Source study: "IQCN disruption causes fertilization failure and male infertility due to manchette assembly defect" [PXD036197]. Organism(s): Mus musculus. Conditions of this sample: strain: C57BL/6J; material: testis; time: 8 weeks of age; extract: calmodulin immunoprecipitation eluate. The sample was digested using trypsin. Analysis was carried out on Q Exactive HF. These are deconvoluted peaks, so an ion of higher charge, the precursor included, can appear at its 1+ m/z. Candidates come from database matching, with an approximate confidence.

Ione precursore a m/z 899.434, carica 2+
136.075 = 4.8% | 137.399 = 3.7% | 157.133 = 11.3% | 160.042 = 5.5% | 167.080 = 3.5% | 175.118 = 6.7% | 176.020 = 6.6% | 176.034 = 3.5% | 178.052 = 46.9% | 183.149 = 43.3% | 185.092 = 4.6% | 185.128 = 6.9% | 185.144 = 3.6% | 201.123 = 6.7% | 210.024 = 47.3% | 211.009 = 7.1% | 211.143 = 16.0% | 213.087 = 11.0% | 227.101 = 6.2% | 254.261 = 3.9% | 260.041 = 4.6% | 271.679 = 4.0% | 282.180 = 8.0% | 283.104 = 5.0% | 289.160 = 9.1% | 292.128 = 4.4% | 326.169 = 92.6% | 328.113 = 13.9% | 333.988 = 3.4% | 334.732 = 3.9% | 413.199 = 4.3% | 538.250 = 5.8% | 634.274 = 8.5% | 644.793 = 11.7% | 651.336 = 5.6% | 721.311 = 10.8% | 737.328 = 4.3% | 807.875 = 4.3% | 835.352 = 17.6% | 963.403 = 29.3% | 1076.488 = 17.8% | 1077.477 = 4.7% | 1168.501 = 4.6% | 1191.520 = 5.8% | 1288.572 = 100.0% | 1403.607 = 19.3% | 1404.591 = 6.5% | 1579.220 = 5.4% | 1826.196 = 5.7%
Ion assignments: 175.12 y1 +R | 289.16 y2 +N | 634.27 y5 +SEE | 721.31 y6 +S | 835.35 y7 +N | 963.40 y8 +Q | 1076.49 y9 +I | 1191.52 y10 +D | 1288.57 y11 +P | 644.79 y11(2+) | 1403.61 y12 +D | 185.13 b2 +AL | 282.18 b3 +P | 157.13 a2 | 326.17 int PID | 328.11 int DPD | 538.25 int PIDPD | 651.34 int PIDPDI
Ranking:
  ALPIDPDIQNSSEENR: very high, 99%
Modifications: none; Elemental formula: C74H120N22O30; Calculated mass: 1796.8541 Da; Explained intensity: 57%